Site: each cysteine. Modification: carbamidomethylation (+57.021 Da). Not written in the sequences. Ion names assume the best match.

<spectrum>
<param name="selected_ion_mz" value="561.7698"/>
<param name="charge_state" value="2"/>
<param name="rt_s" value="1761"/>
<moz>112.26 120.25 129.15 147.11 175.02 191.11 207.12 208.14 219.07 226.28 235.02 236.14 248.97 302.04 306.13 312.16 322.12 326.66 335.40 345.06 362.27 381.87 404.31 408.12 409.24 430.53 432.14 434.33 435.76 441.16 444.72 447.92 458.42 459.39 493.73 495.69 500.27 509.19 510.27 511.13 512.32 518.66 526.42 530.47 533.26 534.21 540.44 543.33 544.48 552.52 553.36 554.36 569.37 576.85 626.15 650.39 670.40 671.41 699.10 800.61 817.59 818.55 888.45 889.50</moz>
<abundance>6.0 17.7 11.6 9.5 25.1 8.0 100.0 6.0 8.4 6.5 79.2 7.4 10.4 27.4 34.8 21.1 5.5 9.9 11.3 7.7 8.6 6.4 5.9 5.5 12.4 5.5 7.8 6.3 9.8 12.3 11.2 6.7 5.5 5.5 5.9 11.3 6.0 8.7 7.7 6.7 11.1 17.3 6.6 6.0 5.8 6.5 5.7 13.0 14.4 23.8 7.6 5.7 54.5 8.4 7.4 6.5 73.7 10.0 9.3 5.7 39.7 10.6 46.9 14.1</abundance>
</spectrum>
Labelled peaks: 207.12 -> a2, 235.02 -> b2, 670.40 -> y6, 569.37 -> y5, 888.45 -> y8, 817.59 -> y7, 306.13 -> b3, 175.02 -> y1, 312.16 -> y2, 120.25 -> immonium F, 889.50 -> y8 M+1, 409.24 -> y7 2+, 441.16 -> y3, 444.72 -> y8 2+, 512.32 -> y4, 818.55 -> y7 M+1, 671.41 -> y6 M+1
Sequence: SFAFTGAEHR
Estimated confidence: 0.99
Molecular formula: C50H71N15O15; Precursor error: -0.3 ppm; Matched intensity: 59%; Bonds covered: 8 of 9; Source protein: Methionine--tRNA ligase (metG, A0A2N9AL13); Position in protein: 489-498; Observed mass: 1121.525 Da

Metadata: Species: Methylorubrum extorquens PA1. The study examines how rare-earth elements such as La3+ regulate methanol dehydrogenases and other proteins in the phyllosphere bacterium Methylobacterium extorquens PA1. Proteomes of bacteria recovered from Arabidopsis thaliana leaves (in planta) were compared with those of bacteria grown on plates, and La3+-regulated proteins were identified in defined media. The sample: strain: PA1; material: bacterial cells; setting: in planta (Arabidopsis thaliana phyllosphere). Cleaved with trypsin. Mass spectrometer: Orbitrap Fusion. Fragmentation method: HCD. Expect fragment mass errors of up to 0.5 m/z.